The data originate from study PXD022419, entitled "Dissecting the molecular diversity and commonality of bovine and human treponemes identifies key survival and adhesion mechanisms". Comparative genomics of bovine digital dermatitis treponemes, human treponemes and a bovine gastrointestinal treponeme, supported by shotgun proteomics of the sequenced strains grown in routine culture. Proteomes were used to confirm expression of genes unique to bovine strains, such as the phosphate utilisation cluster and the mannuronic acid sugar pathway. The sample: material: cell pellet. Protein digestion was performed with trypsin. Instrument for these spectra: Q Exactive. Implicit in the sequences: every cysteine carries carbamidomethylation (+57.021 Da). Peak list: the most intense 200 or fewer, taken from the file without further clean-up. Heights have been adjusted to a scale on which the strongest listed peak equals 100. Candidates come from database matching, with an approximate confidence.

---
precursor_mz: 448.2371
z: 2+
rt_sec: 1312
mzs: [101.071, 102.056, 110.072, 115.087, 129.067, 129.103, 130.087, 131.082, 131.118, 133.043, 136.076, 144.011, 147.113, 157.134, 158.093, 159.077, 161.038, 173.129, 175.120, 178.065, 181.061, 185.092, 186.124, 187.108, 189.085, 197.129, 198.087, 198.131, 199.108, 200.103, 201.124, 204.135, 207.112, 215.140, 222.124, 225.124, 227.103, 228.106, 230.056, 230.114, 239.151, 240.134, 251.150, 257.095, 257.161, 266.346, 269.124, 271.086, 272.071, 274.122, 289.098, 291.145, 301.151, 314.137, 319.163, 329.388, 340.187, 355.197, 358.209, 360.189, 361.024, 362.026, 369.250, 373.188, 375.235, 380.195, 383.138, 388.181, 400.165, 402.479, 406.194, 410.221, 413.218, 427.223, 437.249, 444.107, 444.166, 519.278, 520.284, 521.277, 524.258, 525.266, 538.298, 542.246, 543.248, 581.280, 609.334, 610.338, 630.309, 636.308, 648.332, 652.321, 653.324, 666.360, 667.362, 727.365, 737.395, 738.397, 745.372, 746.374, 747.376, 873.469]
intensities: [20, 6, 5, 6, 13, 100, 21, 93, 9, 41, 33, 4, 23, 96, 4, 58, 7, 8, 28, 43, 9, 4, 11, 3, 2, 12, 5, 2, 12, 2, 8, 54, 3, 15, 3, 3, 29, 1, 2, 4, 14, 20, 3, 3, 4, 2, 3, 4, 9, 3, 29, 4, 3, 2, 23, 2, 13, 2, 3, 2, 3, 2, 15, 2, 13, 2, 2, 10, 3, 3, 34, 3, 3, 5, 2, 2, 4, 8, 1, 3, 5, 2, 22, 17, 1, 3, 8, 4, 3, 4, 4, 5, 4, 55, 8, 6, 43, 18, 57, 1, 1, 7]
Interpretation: SAAGAYTVR
Assignment confidence: confident
Close rivals: none close
Mods: none
Backbone bonds with an ion: 6 of 8
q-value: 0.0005
Protein: Ig-like domain-containing protein (HMPREF9195_01375, A0AA87TGB8)
Protein positions: 1091-1099
Order not shown by the fragments: S1-A2, T7-V8
Explained peaks: 131.082: a2, 136.076: imm Y, 158.093: y1-NH3, 159.077: b2, 175.120: y1, 200.103: int(AAG), 230.114: b3, 257.161: y2-NH3, 269.124: b4-H2O, 358.209: y3-NH3, 375.235: y3, 521.277: y4-NH3, 538.298: y4, 609.334: y5, 610.338: y5 isotope, 666.360: y6, 667.362: y6 isotope, 737.395: y7, 738.397: y7 isotope